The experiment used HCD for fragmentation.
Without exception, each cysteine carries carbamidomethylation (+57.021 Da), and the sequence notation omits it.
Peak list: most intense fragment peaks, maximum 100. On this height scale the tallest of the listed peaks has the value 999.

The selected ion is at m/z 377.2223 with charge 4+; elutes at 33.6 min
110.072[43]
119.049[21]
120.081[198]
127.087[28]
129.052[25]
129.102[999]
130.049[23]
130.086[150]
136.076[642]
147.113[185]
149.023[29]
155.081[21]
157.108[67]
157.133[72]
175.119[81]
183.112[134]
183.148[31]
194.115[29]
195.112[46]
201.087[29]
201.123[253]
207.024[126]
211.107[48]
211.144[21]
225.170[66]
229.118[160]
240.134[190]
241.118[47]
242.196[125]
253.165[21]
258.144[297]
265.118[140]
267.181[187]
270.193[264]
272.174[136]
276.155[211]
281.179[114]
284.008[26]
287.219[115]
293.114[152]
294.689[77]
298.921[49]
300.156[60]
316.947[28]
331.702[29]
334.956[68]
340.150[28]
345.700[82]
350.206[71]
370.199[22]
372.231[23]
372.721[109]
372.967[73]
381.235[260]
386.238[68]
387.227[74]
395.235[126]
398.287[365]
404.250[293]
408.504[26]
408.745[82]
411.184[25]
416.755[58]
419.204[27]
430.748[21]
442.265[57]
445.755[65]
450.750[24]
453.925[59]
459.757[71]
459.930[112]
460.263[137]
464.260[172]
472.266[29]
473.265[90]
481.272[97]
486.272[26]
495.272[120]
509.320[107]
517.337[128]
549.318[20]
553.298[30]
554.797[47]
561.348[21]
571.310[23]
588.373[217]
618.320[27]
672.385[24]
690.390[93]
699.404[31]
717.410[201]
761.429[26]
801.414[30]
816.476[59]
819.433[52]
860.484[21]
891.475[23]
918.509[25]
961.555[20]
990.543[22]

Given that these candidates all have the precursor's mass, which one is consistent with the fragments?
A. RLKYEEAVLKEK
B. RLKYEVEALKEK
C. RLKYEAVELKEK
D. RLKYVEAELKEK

B, that is, RLKYEVEALKEK.

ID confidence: confident, 99%
Annotated peaks: y1-H2O+ (129.102), imm. Y (136.076), b3+ (398.287), y2-H2O+ (258.144), y3+ (404.250), b2+ (270.193), int(EV-CO) (201.123), y5+ (588.373), y2+ (276.155), y6+ (717.410), y1+ (147.113), y8-H2O++ (464.260), int(EV) (229.118), int(YE) (293.114), y1-NH3+ (130.086), int(YE-CO) (265.118), b4-H2O++ (272.174), y4+ (517.337), b6++ (395.235), a2+ (242.196), b8++ (495.272), b4++ (281.179), prec-H2O++++ (372.721), b5+ (690.390), y8++ (473.265), y7++ (408.745), b5++ (345.700), y5++ (294.689), y3-NH3+ (387.227), prec-NH3++++ (372.967), b7++ (459.757), y6-H2O++ (350.206), y3-H2O+ (386.238), int(VEA) (300.156), b11+++ (453.925), y7+ (816.476), int(EALK) (442.265), int(EV-H2O) (211.107), y9++ (554.797), y6-H2O+ (699.404), y3-NH3++ (194.115), int(EA) (201.087), b2-NH3++ (127.087), b8-H2O++ (486.272), b7+ (918.509), b5-H2O+ (672.385), b7-H2O++ (450.750), y9+++ (370.199), b4+ (561.348), b2-NH3+ (253.165)